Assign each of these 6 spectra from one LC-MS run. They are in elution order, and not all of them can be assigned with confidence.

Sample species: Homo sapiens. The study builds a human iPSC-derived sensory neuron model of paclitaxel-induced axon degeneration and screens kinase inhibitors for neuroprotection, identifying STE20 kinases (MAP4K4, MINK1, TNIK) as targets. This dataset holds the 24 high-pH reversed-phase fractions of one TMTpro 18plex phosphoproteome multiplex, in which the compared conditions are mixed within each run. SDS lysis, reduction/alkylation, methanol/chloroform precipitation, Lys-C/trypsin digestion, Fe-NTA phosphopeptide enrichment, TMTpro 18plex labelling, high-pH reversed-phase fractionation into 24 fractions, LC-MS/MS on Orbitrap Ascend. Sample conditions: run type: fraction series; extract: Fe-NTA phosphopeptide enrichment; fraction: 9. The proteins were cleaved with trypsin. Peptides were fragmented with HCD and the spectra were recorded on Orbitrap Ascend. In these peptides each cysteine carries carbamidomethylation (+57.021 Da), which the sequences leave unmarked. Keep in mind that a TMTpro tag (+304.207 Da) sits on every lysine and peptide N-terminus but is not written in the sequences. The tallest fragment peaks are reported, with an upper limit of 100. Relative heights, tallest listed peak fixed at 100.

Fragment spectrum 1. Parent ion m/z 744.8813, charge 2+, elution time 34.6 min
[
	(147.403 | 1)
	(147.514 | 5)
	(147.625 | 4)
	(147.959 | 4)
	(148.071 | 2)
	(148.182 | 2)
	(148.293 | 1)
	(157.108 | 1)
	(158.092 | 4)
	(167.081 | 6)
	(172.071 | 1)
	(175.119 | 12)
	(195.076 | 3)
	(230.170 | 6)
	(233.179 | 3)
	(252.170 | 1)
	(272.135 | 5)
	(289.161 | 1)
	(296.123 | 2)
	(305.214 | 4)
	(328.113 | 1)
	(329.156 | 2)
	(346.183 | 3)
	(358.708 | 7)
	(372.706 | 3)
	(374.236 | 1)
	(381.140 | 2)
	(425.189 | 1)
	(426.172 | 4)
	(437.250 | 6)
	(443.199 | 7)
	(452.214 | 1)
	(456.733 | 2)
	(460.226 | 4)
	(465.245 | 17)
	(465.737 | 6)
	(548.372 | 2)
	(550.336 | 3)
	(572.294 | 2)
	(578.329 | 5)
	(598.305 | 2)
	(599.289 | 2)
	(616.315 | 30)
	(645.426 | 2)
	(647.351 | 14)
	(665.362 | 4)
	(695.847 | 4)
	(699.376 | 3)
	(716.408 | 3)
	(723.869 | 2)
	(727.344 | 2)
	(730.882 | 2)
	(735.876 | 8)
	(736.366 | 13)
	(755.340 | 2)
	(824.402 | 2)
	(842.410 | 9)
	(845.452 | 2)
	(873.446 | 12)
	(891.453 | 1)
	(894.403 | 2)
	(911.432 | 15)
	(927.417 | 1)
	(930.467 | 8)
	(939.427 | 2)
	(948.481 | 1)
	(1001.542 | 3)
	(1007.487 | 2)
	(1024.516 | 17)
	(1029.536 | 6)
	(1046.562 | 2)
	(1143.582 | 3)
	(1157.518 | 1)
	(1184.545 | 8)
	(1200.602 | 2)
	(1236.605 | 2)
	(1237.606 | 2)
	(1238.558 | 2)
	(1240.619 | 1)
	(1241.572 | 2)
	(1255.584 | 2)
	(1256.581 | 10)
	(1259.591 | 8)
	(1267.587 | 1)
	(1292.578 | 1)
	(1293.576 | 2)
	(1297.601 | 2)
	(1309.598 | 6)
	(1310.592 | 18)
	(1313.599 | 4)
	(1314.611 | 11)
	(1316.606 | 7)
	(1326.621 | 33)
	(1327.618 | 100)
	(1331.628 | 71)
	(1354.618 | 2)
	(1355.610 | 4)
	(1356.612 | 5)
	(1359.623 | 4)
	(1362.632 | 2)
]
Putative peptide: no peptide assigned

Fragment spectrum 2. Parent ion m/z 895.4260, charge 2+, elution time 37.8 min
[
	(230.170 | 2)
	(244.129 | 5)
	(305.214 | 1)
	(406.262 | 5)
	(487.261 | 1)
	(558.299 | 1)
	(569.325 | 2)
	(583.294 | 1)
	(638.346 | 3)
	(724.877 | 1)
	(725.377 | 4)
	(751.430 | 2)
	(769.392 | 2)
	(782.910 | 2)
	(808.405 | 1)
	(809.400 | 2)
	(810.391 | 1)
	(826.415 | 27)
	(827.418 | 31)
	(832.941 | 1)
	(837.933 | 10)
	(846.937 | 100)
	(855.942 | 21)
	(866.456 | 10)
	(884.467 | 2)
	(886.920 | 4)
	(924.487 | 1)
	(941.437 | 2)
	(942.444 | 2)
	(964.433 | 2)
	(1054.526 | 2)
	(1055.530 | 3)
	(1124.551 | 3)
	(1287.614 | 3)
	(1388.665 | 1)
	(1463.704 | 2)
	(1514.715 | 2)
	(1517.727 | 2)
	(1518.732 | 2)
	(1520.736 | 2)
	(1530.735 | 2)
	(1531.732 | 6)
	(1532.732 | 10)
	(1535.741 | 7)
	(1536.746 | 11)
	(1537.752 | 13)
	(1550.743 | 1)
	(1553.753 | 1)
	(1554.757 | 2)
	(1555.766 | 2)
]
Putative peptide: TYS(ph)IDGPNASRPQ
P(correct): 99%
Other contenders: nothing close
Share of listed intensity explained: 20%
Bond coverage: 9 of 12
Order taken from the database: P7-N8, S10-R11, P12-Q13
What each peak is:
  244.129 y2+
  487.261 y4+
  558.299 y5+
  769.392 y7+
  826.415 y8+
  941.437 y9+
  1054.526 y10+
  406.262 b1+
  569.325 b2+
  964.433 b5+
  808.405 y8-H2O+
  638.346 b3-H3PO4+
  751.430 b4-H3PO4+
  866.456 b5-H3PO4+
  724.877 b11-H3PO4++
  305.214 cleaved tag

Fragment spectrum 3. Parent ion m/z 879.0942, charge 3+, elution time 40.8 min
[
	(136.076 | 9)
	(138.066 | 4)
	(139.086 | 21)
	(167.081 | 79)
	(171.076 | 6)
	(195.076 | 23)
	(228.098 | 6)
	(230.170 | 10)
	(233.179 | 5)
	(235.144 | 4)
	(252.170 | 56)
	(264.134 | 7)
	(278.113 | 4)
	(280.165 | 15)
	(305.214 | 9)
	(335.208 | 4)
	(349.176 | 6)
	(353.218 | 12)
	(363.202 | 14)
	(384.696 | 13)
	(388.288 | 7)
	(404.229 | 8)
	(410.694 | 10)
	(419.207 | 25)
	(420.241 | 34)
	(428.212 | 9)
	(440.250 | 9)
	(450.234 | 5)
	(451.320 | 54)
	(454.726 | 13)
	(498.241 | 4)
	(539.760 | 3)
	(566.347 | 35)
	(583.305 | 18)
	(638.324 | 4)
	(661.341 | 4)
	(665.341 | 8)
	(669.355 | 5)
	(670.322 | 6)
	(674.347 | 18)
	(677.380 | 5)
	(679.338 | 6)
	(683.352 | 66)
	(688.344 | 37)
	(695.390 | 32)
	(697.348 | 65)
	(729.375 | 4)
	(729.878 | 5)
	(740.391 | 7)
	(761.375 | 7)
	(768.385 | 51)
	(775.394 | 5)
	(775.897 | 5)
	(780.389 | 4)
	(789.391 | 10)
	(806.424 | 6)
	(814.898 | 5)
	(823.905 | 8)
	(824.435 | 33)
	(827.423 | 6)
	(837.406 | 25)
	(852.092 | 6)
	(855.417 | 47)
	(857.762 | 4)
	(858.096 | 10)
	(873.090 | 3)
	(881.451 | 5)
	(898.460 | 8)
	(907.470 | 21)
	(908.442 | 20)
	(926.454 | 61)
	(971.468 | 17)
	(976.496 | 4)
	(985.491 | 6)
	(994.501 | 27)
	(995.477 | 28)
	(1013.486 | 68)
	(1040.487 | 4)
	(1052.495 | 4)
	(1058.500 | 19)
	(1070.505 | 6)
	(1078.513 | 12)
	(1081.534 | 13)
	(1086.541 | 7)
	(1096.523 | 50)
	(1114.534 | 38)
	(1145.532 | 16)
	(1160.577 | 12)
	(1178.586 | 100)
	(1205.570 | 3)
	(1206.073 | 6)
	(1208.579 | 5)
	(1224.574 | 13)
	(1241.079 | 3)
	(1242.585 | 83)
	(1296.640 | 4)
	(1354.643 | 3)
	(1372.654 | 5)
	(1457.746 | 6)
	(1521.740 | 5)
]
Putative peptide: DYNASASTIS(-h2o)PPSSM(ox)EEDK
P(correct): 75%
Other contenders: DYNASAST(-h2o)ISPPSSM(ox)EEDK, 5%; DYNASAS(-h2o)TISPPSSM(ox)EEDK, 5%
What each peak is (best match):
  451.320 y1+
  566.347 y2+
  695.390 y3+
  824.435 y4+
  971.468 y5+
  1058.500 y6+
  1145.532 y7+
  1242.585 y8+
  670.322 y9++
  1521.740 y11+
  761.375 y11++
  420.241 b1+
  583.305 b2+
  697.348 b3+
  768.385 b4+
  855.417 b5+
  926.454 b6+
  1013.486 b7+
  1114.534 b8+
  1296.640 b10+
  677.380 y3-H2O+
  806.424 y4-H2O+
  907.470 y5-CH4SO+
  994.501 y6-CH4SO+
  1040.487 y6-H2O+
  1081.534 y7-CH4SO+
  1178.586 y8-CH4SO+
  1224.574 y8-H2O+
  638.324 y9-CH4SO++
  1457.746 y11-CH4SO+
  729.375 y11-CH4SO++
  679.338 b3-H2O+
  837.406 b5-H2O+
  908.442 b6-H2O+
  995.477 b7-H2O+
  1096.523 b8-H2O+
  669.355 a3+
  740.391 a4+
  827.423 a5+
  898.460 a6+
  985.491 a7+
  1086.541 a8+
  857.762 parent-CH4SO+++
  873.090 parent-H2O+++
  139.086 int(S(-h2o)P-CO)
  167.081 int(S(-h2o)P)
  264.134 int(S(-h2o)PP)
  278.113 int(YN)
  280.165 int(IS(-h2o)P)
  136.076 Y immonium
  305.214 cleaved tag
  729.878 y11-CH4SO++ 13C
  858.096 parent-CH4SO+++ 13C

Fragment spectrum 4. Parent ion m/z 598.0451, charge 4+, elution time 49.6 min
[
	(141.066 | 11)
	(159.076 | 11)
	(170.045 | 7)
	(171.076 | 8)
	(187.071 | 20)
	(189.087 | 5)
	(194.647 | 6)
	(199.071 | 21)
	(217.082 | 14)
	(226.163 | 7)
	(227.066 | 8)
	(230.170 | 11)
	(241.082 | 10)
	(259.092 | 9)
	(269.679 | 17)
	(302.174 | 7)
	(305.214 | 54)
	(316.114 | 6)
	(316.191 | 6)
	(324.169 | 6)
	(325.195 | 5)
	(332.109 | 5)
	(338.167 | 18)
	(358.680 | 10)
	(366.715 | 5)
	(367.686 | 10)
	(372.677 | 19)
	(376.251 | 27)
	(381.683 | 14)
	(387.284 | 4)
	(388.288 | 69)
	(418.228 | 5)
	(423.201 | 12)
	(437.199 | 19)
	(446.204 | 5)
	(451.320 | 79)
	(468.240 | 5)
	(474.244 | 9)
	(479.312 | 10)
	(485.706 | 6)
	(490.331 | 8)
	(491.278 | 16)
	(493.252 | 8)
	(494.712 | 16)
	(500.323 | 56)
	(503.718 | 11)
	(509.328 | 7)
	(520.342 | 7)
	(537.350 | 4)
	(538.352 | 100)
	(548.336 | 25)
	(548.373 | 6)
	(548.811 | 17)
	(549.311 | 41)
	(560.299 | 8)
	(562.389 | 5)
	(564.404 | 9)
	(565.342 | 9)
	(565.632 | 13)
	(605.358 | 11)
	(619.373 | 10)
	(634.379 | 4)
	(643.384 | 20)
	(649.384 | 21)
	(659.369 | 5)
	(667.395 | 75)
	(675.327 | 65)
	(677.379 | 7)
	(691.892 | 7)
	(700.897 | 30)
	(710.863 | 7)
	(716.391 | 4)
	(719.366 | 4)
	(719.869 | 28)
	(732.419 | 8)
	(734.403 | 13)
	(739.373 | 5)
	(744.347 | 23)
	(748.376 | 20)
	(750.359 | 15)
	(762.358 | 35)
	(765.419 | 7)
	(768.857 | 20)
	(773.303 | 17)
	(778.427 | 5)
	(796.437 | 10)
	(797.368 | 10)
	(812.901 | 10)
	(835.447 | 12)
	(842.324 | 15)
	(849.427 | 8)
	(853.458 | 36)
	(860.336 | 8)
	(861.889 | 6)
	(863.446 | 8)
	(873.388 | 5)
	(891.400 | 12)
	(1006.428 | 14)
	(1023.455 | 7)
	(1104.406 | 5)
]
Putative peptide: ADS(ph)DSEDKGEESK
P(correct): 99%
Other contenders: nothing close
Share of listed intensity explained: 63%
Bond coverage: 11 of 12
Order taken from the database: S3-D4
What each peak is:
  451.320 y1+
  226.163 y1++
  538.352 y2+
  269.679 y2++
  667.395 y3+
  796.437 y4+
  853.458 y5+
  643.384 y6++
  700.897 y7++
  765.419 y8++
  376.251 b1+
  491.278 b2+
  773.303 b4+
  860.336 b5+
  1104.406 b7+
  768.857 b8++
  797.368 b9++
  861.889 b10++
  520.342 y2-H2O+
  649.384 y3-H2O+
  325.195 y3-H2O++
  778.427 y4-H2O+
  835.447 y5-H2O+
  418.228 y5-H2O++
  634.379 y6-H2O++
  691.892 y7-H2O++
  560.299 b3-H3PO4+
  675.327 b4-H3PO4+
  762.358 b5-H3PO4+
  842.324 b5-H2O+
  891.400 b6-H3PO4+
  1006.428 b7-H3PO4+
  719.869 b8-H3PO4++
  748.376 b9-H3PO4++
  812.901 b10-H3PO4++
  159.076 int(GE-CO)
  187.071 int(GE)
  189.087 int(SE-CO)
  199.071 int(SE-H2O)
  217.082 int(SE)
  241.082 int(EE-H2O)
  259.092 int(EE)
  316.114 int(GEE)
  332.109 int(DSE)
  490.331 int(KG)
  548.336 int(DK)
  605.358 int(DKG)
  619.373 int(KGE)
  659.369 int(EDK-H2O)
  677.379 int(EDK)
  734.403 int(EDKG)
  305.214 cleaved tag

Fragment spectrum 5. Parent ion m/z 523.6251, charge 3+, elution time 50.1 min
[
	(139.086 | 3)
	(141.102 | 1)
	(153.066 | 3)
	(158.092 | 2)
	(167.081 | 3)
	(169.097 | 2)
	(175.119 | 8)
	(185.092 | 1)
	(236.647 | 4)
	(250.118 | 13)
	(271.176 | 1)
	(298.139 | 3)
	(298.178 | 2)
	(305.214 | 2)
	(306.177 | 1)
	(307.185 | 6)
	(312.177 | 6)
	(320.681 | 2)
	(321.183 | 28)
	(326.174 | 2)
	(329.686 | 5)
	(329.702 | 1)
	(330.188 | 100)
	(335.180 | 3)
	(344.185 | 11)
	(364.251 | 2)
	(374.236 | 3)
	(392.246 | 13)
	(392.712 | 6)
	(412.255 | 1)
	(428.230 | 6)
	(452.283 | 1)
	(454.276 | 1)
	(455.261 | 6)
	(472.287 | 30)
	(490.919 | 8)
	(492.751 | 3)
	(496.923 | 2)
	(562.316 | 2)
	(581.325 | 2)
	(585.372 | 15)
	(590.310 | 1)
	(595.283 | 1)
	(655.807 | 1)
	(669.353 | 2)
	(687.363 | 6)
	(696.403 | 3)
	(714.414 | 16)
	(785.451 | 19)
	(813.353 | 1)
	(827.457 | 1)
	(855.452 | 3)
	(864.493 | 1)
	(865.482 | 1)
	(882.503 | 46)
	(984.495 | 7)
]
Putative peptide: SES(-h2o)PPAELPSLR
P(correct): 70%
Other contenders: S(-h2o)ESPPAELPSLR, 10%; SE(-h2o)SPPAELPSLR, 5%
What each peak is (best match):
  175.119 y1+
  472.287 y4+
  236.647 y4++
  585.372 y5+
  714.414 y6+
  785.451 y7+
  882.503 y8+
  392.246 b1+
  590.310 b3+
  687.363 b4+
  855.452 b6+
  984.495 b7+
  158.092 y1-NH3+
  271.176 y2-NH3+
  454.276 y4-H2O+
  455.261 y4-NH3+
  696.403 y6-H2O+
  864.493 y8-H2O+
  865.482 y8-NH3+
  669.353 b4-H2O+
  364.251 a1+
  562.316 a3+
  827.457 a6+
  139.086 int(S(-h2o)P-CO)
  141.102 int(PA-CO)
  167.081 int(S(-h2o)P)
  169.097 int(PA)
  185.092 int(PS)
  298.139 int(PAE)
  298.178 int(LPS)
  305.214 cleaved tag

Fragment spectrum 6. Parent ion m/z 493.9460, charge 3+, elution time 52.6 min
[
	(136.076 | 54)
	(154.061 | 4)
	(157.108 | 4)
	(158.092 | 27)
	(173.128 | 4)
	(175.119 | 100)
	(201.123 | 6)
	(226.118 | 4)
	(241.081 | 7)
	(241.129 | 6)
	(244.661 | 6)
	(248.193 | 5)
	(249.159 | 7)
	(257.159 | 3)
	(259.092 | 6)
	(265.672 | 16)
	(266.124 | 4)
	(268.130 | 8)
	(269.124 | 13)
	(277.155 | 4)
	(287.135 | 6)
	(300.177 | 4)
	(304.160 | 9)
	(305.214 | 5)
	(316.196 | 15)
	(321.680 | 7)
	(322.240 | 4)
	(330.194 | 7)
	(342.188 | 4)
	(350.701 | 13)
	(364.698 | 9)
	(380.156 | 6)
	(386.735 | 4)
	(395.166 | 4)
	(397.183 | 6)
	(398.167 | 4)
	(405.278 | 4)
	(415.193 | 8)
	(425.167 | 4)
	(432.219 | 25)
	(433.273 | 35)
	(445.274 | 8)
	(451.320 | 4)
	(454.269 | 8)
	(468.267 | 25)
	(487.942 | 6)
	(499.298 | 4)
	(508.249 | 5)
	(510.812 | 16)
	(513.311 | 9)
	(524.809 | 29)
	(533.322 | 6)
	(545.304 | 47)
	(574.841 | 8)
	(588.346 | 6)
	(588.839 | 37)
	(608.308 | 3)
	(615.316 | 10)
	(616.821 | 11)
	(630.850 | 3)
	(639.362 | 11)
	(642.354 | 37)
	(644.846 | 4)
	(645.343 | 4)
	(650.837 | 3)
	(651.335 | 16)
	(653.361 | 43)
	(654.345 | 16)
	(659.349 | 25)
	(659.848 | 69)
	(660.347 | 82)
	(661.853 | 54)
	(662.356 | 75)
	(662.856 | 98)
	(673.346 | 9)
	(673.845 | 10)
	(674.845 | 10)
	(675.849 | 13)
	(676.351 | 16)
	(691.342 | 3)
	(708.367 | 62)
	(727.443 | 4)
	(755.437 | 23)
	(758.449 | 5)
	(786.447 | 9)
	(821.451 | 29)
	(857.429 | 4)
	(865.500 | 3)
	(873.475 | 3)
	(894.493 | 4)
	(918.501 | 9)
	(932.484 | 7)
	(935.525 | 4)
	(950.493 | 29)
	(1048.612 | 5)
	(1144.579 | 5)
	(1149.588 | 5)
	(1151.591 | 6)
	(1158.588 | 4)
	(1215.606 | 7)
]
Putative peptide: S(-h2o)RELYLQER
P(correct): 90%
Other contenders: nothing close
Share of listed intensity explained: 45%
Bond coverage: 7 of 8
Order taken from the database: S1-R2
What each peak is:
  175.119 y1+
  304.160 y2+
  432.219 y3+
  545.304 y4+
  708.367 y5+
  821.451 y6+
  950.493 y7+
  265.672 b2++
  330.194 b3++
  386.735 b4++
  935.525 b5+
  468.267 b5++
  1048.612 b6+
  524.809 b6++
  588.839 b7++
  653.361 b8++
  157.108 y1-H2O+
  158.092 y1-NH3+
  287.135 y2-NH3+
  415.193 y3-NH3+
  691.342 y5-NH3+
  932.484 y7-H2O+
  513.311 b2-NH3+
  257.159 b2-NH3++
  642.354 b3-NH3+
  321.680 b3-NH3++
  755.437 b4-NH3+
  918.501 b5-NH3+
  644.846 b8-NH3++
  487.942 parent-H2O+++
  249.159 int(LY-CO)
  277.155 int(LY)
  136.076 Y immonium
  305.214 cleaved tag
  645.343 b8-NH3++ 13C